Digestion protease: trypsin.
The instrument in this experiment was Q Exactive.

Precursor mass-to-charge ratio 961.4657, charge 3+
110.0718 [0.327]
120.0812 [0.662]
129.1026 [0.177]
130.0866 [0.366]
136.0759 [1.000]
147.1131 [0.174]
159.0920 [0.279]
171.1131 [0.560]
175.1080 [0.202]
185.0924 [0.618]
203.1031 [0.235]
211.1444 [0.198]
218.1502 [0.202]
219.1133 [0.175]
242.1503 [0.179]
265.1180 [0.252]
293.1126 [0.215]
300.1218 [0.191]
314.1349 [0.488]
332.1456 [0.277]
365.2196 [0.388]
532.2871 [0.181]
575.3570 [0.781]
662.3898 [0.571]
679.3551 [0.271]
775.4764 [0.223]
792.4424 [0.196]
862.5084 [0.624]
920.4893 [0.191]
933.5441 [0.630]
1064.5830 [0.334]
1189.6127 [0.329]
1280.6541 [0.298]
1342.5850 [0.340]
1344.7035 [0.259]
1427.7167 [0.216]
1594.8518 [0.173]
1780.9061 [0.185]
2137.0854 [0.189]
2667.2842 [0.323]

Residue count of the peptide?
A total of 26 residues.

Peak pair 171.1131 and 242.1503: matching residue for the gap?
The difference is 71.0372, which corresponds to alanine (A), residue mass 71.0371.

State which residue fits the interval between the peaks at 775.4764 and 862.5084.
Taking the difference yields 87.0320, in agreement with serine (S), residue mass 87.0320.

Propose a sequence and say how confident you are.
1. LGANWNYSHPSDIFSEMASLSPLFAK (confidence 0.99)

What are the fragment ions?
110.0718 -> imm H, 120.0812 -> imm F, 129.1026 -> y1-H2O, 130.0866 -> y1-NH3, 136.0759 -> imm Y, 147.1131 -> y1, 159.0920 -> imm W, 171.1131 -> b2, 185.0924 -> int. PS, 211.1444 -> int. PL, 218.1502 -> y2, 219.1133 -> int. FA, 242.1503 -> b3, 300.1218 -> int. PSD, 365.2196 -> y3, 575.3570 -> y5, 662.3898 -> y6, 775.4764 -> y7, 862.5084 -> y8, 933.5441 -> y9, 1064.5830 -> y10, 1280.6541 -> y12, 1342.5850 -> b12, 1427.7167 -> y13

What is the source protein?
Putative formate dehydrogenase YrhE (yrhE, Q795Y4), residues 745 to 770.